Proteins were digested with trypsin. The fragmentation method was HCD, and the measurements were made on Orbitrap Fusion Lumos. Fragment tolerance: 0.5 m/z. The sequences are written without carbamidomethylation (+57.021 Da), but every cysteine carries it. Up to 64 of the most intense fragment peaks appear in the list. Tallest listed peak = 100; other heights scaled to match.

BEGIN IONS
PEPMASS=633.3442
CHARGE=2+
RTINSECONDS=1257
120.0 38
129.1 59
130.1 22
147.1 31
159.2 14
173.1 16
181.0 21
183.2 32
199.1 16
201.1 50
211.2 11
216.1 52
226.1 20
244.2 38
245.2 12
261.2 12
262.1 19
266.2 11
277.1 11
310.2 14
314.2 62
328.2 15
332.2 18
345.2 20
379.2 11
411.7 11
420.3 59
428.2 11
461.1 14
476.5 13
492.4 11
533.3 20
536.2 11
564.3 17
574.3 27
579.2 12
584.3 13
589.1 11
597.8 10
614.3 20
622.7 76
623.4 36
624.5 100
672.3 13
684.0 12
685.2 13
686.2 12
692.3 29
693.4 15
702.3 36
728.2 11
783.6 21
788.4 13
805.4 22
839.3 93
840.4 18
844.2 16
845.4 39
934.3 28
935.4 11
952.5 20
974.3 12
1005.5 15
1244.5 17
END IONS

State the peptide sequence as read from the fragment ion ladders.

The precursor sits at m/z 633.3442 with charge 2+, so the neutral mass is 1264.674 Da.

From the C-terminus, the y series, with water plus one proton (19.018) as its origin:
y1 147.1: +128.1 = K/Q
y2 261.2: +114.1 = N
y3 332.2: +71.0 = A
y4 461.1: +128.9 = E
y5 574.3: +113.2 = L/I
y6 702.3: +128.0 = K/Q
y7 839.3: +137.0 = H
y8 952.5: +113.2 = L/I
What remains between the final y ion and the whole peptide (MH+)? 313.2 = unidentified residues

Beginning at a proton (1.007), read the b ions from the N-terminus:
b2 201.1: +200.1 = a gap that may be A + E, or L/I + S, or T + V (this step gives no order)
b 564.3: +363.2 = unidentified residues
b 692.3: +128.0 = K/Q
b 805.4: +113.1 = L/I
b 1005.5: +200.1 = a gap that may be A + E, or L/I + S, or T + V (this step gives no order)
Gap between the last b ion and the whole peptide (MH+, less water): 242.2 = a gap that may be E + L/I, or K/Q + N (this step gives no order)

Across the two ladders, b 201.1 to the complement of y 952.5: 113.1 = L/I

From these steps alone: [200.1]LLH(K/Q)LEAN(K/Q). Each L may be isoleucine.

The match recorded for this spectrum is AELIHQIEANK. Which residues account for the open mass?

Gap 200.1 -> AE (200.080)
Calculated mass 1264.678 Da; observed 1264.674 Da.

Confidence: 0.99
Fragment matches:
624.5 precursor-H2O++
839.3 y7+
314.2 b3+ or y3-H2O+
420.3 y7++
129.1 y1-H2O+
201.1 b2+
702.3 y6+
147.1 y1+
692.3 b6+
574.3 y5+
805.4 b7+
952.5 y8+
533.3 y9++
840.4 y7+ isotope
332.2 y3+
564.3 b5+
173.1 a2+
1005.5 b9+
693.4 b6+ isotope
461.1 y4+
788.4 b7-NH3+
261.2 y2+
536.2 a5+
597.8 y10++